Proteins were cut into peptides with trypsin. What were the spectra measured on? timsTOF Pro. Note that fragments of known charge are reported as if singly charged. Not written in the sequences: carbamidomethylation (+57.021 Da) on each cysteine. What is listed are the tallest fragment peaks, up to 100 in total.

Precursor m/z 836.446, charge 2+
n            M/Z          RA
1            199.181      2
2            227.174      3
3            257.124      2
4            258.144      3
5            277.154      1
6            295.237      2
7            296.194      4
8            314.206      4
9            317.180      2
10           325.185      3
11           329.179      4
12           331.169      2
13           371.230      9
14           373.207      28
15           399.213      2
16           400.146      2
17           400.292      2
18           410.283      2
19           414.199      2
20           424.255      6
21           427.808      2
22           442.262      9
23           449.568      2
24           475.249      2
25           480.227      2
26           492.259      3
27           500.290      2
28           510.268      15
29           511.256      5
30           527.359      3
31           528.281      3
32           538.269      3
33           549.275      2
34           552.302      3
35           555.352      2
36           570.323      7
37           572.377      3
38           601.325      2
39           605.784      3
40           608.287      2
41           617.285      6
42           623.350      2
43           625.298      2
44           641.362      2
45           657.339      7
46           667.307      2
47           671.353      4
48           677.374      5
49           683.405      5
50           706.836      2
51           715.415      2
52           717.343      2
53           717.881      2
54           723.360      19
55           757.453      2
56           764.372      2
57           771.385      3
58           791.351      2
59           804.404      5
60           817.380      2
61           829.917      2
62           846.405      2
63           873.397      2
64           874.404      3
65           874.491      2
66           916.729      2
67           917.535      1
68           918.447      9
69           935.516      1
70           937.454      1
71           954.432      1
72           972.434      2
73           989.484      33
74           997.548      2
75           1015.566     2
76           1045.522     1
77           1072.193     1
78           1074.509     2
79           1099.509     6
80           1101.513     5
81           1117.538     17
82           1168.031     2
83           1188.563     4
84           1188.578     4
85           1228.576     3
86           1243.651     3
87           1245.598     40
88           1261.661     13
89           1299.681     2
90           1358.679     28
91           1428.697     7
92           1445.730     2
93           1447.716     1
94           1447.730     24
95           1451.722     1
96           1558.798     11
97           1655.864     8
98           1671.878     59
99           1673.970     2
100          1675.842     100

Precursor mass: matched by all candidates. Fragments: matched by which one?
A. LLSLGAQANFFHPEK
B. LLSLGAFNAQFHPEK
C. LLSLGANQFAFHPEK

Candidate A.

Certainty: 0.99
Labelled peaks:
m/z 199.181: a2
m/z 227.174: b2
m/z 257.124: int. GAQ
m/z 258.144: y2-H2O
m/z 296.194: b3-H2O
m/z 314.206: b3
m/z 329.179: int. SLGA
m/z 371.230: int. LSLG
m/z 373.207: y3
m/z 492.259: y4-H2O
m/z 510.268: y4
m/z 555.352: b6
m/z 657.339: y5
m/z 683.405: b7
m/z 723.360: y13++
m/z 771.385: y14-NH3++
m/z 804.404: y6
m/z 918.447: y7
m/z 989.484: y8
m/z 997.548: b10-H2O
m/z 1015.566: b10
m/z 1117.538: y9
m/z 1188.578: y10
m/z 1228.576: y11-NH3
m/z 1245.598: y11
m/z 1299.681: b12
m/z 1358.679: y12
m/z 1428.697: y13-NH3
m/z 1445.730: y13
m/z 1558.798: y14
m/z 1671.878: p